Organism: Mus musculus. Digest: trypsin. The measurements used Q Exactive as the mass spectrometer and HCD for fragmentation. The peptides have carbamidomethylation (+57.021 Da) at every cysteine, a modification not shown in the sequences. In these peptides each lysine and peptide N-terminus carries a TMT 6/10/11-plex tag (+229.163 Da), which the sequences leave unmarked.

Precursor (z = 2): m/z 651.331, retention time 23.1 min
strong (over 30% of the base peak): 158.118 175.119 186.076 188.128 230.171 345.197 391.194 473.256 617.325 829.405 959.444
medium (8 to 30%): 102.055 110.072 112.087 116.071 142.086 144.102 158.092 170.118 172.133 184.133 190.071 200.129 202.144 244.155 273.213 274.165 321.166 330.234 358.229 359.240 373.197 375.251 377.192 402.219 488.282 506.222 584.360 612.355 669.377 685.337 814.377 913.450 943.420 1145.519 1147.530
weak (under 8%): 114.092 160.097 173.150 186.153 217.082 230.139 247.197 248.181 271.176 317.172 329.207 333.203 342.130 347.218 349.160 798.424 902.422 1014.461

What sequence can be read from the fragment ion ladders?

The precursor at m/z 651.331, charge 2+, has a neutral mass of 1300.647 Da.

Series: y; read from: C-terminus; start: water plus a proton (19.018):
y1 175.119: +156.101 = R
y3 359.240: +184.121 = possibly A + L/I (order not shown)
y4 488.282: +129.042 = E
y5 617.325: +129.043 = E
y7 829.405: +212.080 = possibly D + P (order not shown)
Remainder from the last y ion to MH+: 472.25 = possibly D + Q, or E + N, or G + W, after taking off the terminal +229.16 (order not shown)

b fragments, read from the N-terminus, starting with one proton (1.007):
b1 358.229: +357.222 = Q with the terminal +229.16
b2 473.256: +115.027 = D
b4 685.337: +212.081 = possibly D + P (order not shown)
b5 814.377: +129.040 = E
b6 943.420: +129.043 = E
b7 1014.461: +71.041 = A
Between the last b ion and the whole peptide (MH+ - H2O): 269.18 = possibly L/I + R (order not shown)

b 1014.461 plus y 175.119 differs from the neutral mass plus two protons by 113.08 = L/I

Reading, N- to C-terminus: QD<212.081>EEALR (unresolved stretches are given as masses). Mass does not tell L from I, so L stands for either.

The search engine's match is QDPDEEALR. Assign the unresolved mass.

212.081: PD, 212.080 by calculation
Peptide mass: 1300.646 Da (calculated).

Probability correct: 0.99
Marked peaks:
102.06 imm. E
112.09 imm. R-NH3
158.09 y(1)-NH3
175.12 y(1)
230.17 tag ion
271.18 y(2)-NH3
330.23 a(1)
342.13 internal PDE
358.23 b(1)
359.24 y(3)
473.26 b(2)
488.28 y(4)
617.33 y(5)
685.34 b(4)
814.38 b(5)
829.41 y(7)
943.42 b(6)
1014.46 b(7)